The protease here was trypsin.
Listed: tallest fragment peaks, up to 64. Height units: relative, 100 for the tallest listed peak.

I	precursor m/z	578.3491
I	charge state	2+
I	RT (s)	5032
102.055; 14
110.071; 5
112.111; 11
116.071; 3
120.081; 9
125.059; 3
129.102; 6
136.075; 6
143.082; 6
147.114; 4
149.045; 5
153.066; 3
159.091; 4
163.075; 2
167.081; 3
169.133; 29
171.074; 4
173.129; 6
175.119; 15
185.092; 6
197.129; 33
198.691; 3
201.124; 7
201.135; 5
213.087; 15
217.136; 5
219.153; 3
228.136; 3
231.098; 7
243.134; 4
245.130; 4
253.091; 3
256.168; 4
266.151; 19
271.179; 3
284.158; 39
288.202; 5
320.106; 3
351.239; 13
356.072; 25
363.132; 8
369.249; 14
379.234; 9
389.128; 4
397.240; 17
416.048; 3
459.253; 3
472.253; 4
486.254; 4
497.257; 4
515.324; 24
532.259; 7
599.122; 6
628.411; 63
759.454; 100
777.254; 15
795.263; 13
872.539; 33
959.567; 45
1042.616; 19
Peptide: (+26.02)-LGSLMLNILR
Probability correct: 80%
Neutral mass: 1154.684 Da
Interpreted peaks: 112.111 is a1 | 169.133 is a2 | 173.129 is internal SL-CO | 175.119 is y1 | 197.129 is b2 | 201.124 is internal SL | 217.136 is internal LM-CO | 245.130 is internal LM | 256.168 is a3 | 266.151 is b3-H2O | 271.179 is y2-NH3 | 284.158 is b3 | 288.202 is y2 | 369.249 is a4 | 379.234 is b4-H2O | 397.240 is b4 | 515.324 is y4 | 628.411 is y5 | 759.454 is y6 | 872.539 is y7 | 959.567 is y8